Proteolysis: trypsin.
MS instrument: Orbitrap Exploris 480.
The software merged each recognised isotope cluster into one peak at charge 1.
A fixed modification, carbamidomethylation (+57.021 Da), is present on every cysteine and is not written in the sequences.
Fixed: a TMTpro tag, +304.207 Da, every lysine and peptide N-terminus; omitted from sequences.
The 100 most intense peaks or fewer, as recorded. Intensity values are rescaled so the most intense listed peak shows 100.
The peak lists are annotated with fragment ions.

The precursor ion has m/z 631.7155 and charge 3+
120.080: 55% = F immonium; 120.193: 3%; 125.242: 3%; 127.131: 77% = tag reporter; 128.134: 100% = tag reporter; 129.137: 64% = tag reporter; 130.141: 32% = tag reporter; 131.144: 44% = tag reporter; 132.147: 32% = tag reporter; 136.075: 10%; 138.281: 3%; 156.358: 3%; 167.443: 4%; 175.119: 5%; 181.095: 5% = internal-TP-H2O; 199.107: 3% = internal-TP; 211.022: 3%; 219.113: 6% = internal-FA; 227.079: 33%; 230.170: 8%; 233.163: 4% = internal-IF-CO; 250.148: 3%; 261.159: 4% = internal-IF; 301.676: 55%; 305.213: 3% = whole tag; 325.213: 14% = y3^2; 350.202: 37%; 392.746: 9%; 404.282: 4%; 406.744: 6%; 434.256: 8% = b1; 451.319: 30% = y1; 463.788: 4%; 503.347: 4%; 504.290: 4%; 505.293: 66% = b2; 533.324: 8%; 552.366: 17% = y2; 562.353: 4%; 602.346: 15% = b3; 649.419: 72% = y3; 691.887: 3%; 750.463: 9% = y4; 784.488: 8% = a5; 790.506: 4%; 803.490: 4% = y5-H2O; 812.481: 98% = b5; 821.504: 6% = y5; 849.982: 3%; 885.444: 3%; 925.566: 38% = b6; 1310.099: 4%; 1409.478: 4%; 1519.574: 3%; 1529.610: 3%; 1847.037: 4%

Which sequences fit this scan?
EAPPIIFATPTK (prob. 99%)